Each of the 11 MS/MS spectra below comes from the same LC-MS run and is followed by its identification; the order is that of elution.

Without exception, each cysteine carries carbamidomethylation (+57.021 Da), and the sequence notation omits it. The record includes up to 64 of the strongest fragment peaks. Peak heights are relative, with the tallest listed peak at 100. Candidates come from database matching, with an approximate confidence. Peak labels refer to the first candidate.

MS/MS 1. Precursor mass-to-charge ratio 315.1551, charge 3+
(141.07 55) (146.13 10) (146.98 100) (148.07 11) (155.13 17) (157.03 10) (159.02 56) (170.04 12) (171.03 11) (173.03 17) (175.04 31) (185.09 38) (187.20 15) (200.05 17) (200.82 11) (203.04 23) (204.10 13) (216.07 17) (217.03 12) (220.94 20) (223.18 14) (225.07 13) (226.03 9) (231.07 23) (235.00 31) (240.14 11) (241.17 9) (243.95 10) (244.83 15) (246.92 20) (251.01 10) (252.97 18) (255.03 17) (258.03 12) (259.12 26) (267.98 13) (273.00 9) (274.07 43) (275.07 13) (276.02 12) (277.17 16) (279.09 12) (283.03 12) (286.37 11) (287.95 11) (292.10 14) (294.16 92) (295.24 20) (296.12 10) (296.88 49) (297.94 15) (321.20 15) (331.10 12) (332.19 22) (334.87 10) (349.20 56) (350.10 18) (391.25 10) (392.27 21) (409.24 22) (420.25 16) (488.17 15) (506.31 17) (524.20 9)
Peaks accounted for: {"146.98": "y(1)", "294.16": "y(2)", "409.24": "y(3)", "524.20": "y(4)", "292.10": "b(2)", "349.20": "b(3)", "175.04": "b(3)++", "420.25": "b(4)", "321.20": "a(3)", "350.10": "b(3) isotope"}
Peptide: KYGADDFK - almost certain
Mods: none
Error: -1.3 ppm
Intensity explained: 28%
Bond coverage: 6 of 7
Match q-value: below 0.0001
Neutral mass: 942.443 Da

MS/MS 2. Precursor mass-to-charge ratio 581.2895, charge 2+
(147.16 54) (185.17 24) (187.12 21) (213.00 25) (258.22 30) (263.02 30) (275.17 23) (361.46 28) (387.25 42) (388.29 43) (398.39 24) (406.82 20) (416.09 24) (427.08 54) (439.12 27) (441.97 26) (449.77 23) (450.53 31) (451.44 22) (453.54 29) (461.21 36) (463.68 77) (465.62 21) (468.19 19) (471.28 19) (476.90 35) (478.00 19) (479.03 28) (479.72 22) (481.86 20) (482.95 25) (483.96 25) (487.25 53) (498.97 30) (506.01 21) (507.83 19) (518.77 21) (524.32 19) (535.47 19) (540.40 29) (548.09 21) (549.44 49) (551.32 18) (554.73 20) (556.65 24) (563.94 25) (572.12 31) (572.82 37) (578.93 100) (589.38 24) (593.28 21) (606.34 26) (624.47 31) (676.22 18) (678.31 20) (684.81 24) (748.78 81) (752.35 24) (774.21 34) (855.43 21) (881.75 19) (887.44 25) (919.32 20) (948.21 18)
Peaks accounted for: {"147.16": "y(1)", "275.17": "y(2)", "388.29": "y(3)", "487.25": "y(4)", "624.47": "y(5)", "752.35": "y(6)", "450.53": "y(7)++", "507.83": "y(8)++", "263.02": "b(2)", "774.21": "b(6)", "887.44": "b(7)", "572.12": "parent-H2O++"}
Peptide: M(ox)DFQHVLQK - almost certain
Mods: oxidation on M1
Error: -0.3 ppm
Intensity explained: 21%
Bond coverage: 8 of 8
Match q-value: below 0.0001
Neutral mass: 1160.564 Da

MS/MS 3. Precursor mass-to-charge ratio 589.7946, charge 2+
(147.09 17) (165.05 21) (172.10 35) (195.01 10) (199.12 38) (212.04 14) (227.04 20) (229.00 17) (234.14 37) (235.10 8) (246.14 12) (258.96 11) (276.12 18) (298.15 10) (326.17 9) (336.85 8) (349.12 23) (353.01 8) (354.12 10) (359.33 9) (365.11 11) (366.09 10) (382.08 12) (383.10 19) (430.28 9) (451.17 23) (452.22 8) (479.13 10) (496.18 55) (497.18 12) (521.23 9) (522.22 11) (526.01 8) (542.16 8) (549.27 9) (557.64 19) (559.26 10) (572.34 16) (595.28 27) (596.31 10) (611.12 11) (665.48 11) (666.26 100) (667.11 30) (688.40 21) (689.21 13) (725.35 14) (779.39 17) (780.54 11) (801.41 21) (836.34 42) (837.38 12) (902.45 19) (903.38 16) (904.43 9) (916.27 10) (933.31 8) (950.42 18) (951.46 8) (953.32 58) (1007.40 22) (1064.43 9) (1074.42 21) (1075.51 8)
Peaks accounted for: {"147.09": "y(1)", "234.14": "y(2)", "349.12": "y(3)", "496.18": "y(4)", "595.28": "y(5)", "666.26": "y(6)", "779.39": "y(7)", "836.34": "y(8)", "950.42": "y(9)", "1007.40": "y(10)", "1064.43": "y(11)", "172.10": "b(2)", "229.00": "b(3)", "479.13": "y(4)-NH3", "933.31": "y(9)-NH3", "212.04": "b(3)-NH3", "382.08": "b(5)-H2O", "383.10": "b(5)-NH3", "497.18": "y(4) isotope", "596.31": "y(5) isotope", "667.11": "y(6) isotope", "837.38": "y(8) isotope", "951.46": "y(9) isotope"}
Peptide: NGGNGIAVFDSK - almost certain
Mods: none
Error: +1.6 ppm
Intensity explained: 49%
Bond coverage: 11 of 11
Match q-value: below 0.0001
Neutral mass: 1177.575 Da

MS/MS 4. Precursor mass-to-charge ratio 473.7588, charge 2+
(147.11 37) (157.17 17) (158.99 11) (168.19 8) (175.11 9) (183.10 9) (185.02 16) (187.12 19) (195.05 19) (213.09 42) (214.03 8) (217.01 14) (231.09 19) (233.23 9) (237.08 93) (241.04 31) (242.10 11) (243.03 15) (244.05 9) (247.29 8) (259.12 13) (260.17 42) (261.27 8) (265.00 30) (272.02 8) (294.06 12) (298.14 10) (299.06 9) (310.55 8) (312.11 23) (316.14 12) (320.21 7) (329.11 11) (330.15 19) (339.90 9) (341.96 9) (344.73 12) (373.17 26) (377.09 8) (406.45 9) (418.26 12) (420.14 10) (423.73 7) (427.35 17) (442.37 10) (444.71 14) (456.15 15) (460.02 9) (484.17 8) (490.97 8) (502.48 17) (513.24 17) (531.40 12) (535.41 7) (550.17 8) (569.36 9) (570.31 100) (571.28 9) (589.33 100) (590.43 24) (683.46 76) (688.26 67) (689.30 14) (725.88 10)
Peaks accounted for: {"147.11": "y(1)", "260.17": "y(2)", "373.17": "y(3)", "502.48": "y(4)", "589.33": "y(5)", "688.26": "y(6)", "344.73": "y(6)++", "259.12": "b(2)", "241.04": "b(2)-H2O", "231.09": "a(2)", "330.15": "a(3)", "590.43": "y(5) isotope", "689.30": "y(6) isotope"}
Peptide: EEVSEILK - almost certain
Mods: none
Error: +1.2 ppm
Intensity explained: 33%
Bond coverage: 6 of 7
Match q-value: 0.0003
Neutral mass: 945.503 Da

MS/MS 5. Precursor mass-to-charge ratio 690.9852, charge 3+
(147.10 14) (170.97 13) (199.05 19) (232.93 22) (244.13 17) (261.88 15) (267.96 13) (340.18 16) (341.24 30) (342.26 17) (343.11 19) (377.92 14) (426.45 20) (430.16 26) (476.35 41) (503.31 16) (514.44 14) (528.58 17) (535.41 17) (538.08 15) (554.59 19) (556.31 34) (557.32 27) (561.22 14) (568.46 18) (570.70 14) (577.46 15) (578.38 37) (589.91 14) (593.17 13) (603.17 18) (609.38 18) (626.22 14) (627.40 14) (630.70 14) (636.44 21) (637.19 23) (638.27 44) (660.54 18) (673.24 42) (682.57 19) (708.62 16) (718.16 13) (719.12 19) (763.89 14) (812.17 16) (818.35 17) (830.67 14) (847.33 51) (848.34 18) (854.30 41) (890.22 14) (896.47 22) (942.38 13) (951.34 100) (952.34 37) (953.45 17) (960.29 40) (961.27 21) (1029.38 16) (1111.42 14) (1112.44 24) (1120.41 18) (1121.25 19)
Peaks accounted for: {"147.10": "y(1)", "854.30": "y(7)", "951.34": "y(8)", "476.35": "y(8)++", "1111.42": "y(9)", "556.31": "y(9)++", "603.17": "b(5)", "718.16": "b(6)", "847.33": "b(7)", "960.29": "b(8)", "1120.41": "b(9)", "609.38": "b(10)++", "673.24": "y(6)-H2O", "896.47": "b(15)-H2O++", "561.22": "b(9)++ or y(5)-NH3", "952.34": "y(8) isotope", "961.27": "b(8) isotope"}
Peptide: KPM(ox)TEDEICPYITTNDK - almost certain
Mods: oxidation on M3
Error: +2.5 ppm
Intensity explained: 38%
Bond coverage: 7 of 16
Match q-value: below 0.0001
Neutral mass: 2069.934 Da

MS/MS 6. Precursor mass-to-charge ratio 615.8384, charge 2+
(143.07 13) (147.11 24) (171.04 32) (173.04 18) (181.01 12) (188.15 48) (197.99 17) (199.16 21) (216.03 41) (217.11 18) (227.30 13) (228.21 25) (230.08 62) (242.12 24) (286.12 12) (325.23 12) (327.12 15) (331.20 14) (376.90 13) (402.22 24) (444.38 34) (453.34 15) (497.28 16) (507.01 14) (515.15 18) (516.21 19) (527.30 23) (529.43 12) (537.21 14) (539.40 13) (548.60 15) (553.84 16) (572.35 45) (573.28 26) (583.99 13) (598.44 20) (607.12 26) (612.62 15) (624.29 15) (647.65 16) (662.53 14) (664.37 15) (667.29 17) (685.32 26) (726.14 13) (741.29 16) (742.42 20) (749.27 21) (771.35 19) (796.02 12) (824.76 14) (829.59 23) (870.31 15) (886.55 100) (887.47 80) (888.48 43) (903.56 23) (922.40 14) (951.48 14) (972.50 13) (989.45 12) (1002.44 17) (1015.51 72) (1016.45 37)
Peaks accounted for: {"147.11": "y(1)", "331.20": "y(3)", "572.35": "y(6)", "685.32": "y(7)", "742.42": "y(8)", "829.59": "y(9)", "886.55": "y(10)", "1015.51": "y(11)", "216.03": "b(2)", "497.28": "y(5)-H2O", "197.99": "b(2)-H2O", "327.12": "b(3)-H2O", "188.15": "a(2)", "402.22": "y(4) or b(4)", "1016.45": "y(11) isotope"}
Peptide: NTEGSGLGLAIAK - almost certain
Mods: none
Error: +0.6 ppm
Intensity explained: 35%
Bond coverage: 8 of 12
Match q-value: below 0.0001
Neutral mass: 1229.662 Da

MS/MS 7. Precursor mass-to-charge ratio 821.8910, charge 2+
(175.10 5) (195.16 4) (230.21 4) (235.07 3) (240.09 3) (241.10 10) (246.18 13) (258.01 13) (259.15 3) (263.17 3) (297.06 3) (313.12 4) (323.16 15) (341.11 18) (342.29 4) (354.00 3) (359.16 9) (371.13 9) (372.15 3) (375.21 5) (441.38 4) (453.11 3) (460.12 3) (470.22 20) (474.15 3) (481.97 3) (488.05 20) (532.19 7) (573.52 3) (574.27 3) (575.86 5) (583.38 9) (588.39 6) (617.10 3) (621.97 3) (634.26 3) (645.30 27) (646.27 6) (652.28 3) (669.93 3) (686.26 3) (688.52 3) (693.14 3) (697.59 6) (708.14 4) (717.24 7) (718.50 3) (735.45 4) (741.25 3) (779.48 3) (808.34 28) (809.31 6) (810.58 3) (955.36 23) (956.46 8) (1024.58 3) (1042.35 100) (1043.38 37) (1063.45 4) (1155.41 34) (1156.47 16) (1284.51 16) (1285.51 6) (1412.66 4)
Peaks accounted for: {"175.10": "y(1)", "246.18": "y(2)", "375.21": "y(3)", "474.15": "y(4)", "588.39": "y(5)", "645.30": "y(6)", "808.34": "y(7)", "955.36": "y(8)", "1042.35": "y(9)", "1155.41": "y(10)", "1284.51": "y(11)", "1412.66": "y(12)", "359.16": "b(3)", "488.05": "b(4)", "341.11": "b(3)-H2O", "470.22": "b(4)-H2O", "583.38": "b(5)-H2O", "460.12": "a(4)", "646.27": "y(6) isotope", "809.31": "y(7) isotope", "956.46": "y(8) isotope", "1043.38": "y(9) isotope", "1156.47": "y(10) isotope", "1285.51": "y(11) isotope"}
Peptide: ETQEISFYGNVEAR - highly likely; alternatively EQTEISFYGNVEAR - less likely
Two adjacent residues could be the other way round.
Mods: none
Error: +2.4 ppm
Intensity explained: 71%
Bond coverage: 12 of 13
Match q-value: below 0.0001
Neutral mass: 1641.767 Da

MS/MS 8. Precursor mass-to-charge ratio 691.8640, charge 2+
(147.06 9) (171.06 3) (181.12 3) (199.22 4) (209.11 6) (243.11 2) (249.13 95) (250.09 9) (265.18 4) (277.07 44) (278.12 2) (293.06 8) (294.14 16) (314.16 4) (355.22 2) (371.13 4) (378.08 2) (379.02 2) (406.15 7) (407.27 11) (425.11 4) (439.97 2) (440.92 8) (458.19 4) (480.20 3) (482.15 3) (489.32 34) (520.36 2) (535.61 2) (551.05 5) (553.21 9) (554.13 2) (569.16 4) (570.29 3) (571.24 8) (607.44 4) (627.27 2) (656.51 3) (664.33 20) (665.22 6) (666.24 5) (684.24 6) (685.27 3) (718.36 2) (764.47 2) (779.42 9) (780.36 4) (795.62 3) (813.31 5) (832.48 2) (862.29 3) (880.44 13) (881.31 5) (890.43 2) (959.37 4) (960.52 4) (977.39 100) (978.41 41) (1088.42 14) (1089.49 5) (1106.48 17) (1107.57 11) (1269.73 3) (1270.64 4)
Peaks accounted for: {"147.06": "y(1)", "294.14": "y(2)", "407.27": "y(3)", "520.36": "y(4)", "607.44": "y(5)", "664.33": "y(6)", "779.42": "y(7)", "880.44": "y(8)", "977.39": "y(9)", "489.32": "y(9)++", "1106.48": "y(10)", "1269.73": "y(11)", "277.07": "b(2)", "406.15": "b(3)", "1088.42": "y(10)-H2O", "249.13": "a(2)", "378.08": "a(3)", "665.22": "y(6) isotope", "780.36": "y(7) isotope", "881.31": "y(8) isotope", "978.41": "y(9) isotope", "1107.57": "y(10) isotope"}
Peptide: LYEPTDGSIIFK - almost certain
Mods: none
Error: +0.4 ppm
Intensity explained: 74%
Bond coverage: 11 of 11
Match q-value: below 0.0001
Neutral mass: 1381.713 Da

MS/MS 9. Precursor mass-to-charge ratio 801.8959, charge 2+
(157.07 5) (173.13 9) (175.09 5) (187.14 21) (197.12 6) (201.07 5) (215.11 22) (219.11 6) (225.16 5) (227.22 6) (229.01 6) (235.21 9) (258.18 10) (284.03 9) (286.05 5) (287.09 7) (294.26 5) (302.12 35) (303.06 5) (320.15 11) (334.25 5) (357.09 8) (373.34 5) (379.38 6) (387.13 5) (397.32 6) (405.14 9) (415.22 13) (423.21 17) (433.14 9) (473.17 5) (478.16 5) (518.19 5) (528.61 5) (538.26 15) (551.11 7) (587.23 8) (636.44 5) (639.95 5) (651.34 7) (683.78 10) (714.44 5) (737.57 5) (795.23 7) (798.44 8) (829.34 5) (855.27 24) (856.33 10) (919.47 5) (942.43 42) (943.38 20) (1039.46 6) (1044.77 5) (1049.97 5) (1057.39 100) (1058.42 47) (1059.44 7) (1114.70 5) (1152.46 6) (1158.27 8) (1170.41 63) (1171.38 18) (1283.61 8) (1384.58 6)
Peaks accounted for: {"175.09": "y(1)", "423.21": "y(3)", "538.26": "y(4)", "651.34": "y(5)", "798.44": "y(6)", "855.27": "y(7)", "942.43": "y(8)", "1057.39": "y(9)", "1170.41": "y(10)", "1283.61": "y(11)", "1384.58": "y(12)", "219.11": "b(2)", "320.15": "b(3)", "433.14": "b(4)", "157.07": "y(1)-H2O", "1039.46": "y(9)-H2O", "683.78": "y(12)-H2O++", "201.07": "b(2)-H2O", "302.12": "b(3)-H2O", "415.22": "b(4)-H2O", "405.14": "a(4)", "518.19": "a(5)", "856.33": "y(7) isotope", "943.38": "y(8) isotope", "1058.42": "y(9) isotope", "1171.38": "y(10) isotope"}
Peptide: MSTLLDSGFIDTFR - almost certain
Mods: none
Error: +0.8 ppm
Intensity explained: 66%
Bond coverage: 11 of 13
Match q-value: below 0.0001
Neutral mass: 1601.777 Da

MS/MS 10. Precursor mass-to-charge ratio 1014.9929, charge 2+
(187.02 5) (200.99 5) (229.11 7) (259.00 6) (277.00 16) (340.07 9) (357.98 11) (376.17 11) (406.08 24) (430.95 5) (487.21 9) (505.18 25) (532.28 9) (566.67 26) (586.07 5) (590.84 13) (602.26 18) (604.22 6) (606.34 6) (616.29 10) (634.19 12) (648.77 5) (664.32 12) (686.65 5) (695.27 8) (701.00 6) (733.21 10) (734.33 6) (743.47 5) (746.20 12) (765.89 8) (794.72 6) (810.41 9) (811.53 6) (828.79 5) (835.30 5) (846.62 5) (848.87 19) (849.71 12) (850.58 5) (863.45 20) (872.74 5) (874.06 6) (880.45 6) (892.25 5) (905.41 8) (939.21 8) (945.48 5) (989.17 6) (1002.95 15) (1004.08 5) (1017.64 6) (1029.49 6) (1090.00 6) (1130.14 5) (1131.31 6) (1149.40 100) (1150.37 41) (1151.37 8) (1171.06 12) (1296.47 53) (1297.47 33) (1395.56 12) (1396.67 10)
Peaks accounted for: {"430.95": "y(4)", "532.28": "y(5)", "695.27": "y(6)", "810.41": "y(7)", "939.21": "y(8)", "1149.40": "y(10)", "1296.47": "y(11)", "648.77": "y(11)++", "1395.56": "y(12)", "229.11": "b(2)", "376.17": "b(3)", "505.18": "b(4)", "634.19": "b(5)", "733.21": "b(6)", "880.45": "b(7)", "1131.31": "y(10)-H2O", "357.98": "b(3)-H2O", "487.21": "b(4)-H2O", "616.29": "b(5)-H2O", "200.99": "a(2)", "606.34": "a(5)", "734.33": "b(6) isotope", "1150.37": "y(10) isotope", "1297.47": "y(11) isotope", "1396.67": "y(12) isotope"}
Peptide: EVFEEVFPIEDYTGNIK - almost certain
Mods: none
Error: -0.8 ppm
Intensity explained: 54%
Bond coverage: 11 of 16
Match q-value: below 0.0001
Neutral mass: 2027.971 Da

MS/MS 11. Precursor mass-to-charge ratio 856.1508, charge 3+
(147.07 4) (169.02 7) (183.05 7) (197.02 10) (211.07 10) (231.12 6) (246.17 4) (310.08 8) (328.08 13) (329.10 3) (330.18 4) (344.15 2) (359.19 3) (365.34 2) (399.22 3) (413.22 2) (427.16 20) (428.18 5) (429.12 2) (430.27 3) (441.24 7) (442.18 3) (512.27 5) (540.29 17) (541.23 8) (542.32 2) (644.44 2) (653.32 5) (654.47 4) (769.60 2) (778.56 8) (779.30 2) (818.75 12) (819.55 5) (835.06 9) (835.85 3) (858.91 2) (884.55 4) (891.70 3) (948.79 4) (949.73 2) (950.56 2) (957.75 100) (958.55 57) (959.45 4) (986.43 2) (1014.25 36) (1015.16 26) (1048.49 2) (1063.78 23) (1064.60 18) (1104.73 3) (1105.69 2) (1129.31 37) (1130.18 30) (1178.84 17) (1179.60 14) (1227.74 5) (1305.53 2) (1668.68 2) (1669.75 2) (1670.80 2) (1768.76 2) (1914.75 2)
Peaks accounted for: {"147.07": "y(1)", "246.17": "y(2)", "359.19": "y(3)", "430.27": "y(4)", "644.44": "y(6)", "986.43": "y(9)", "858.91": "y(15)++", "957.75": "y(17)++", "1014.25": "y(18)++", "1063.78": "y(19)++", "1129.31": "y(20)++", "1178.84": "y(21)++", "818.75": "y(22)+++", "211.07": "b(2)", "310.08": "b(3)", "441.24": "b(4)", "540.29": "b(5)", "653.32": "b(6)", "1104.73": "b(20)++", "183.05": "a(2)", "512.27": "a(5)", "442.18": "b(4) isotope", "541.23": "b(5) isotope"}
Peptide: IPVMVIPTNEELMIARDTLALVK - almost certain
Mods: none
Error: +1.2 ppm
Intensity explained: 51%
Bond coverage: 13 of 22
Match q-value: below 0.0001
Neutral mass: 2565.431 Da

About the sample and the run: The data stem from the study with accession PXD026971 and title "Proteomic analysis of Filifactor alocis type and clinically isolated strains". Sample source (organism): Filifactor alocis. The sample: material: cells; medium: fastidious anaerobe agar; time: 3 days; extract: tryptic digest (PreOmics iST). Enzymatic digestion was performed using trypsin. Recorded with HCD fragmentation (instrument: Orbitrap Fusion). Low-resolution MS/MS; allow 0.5 m/z on fragment masses.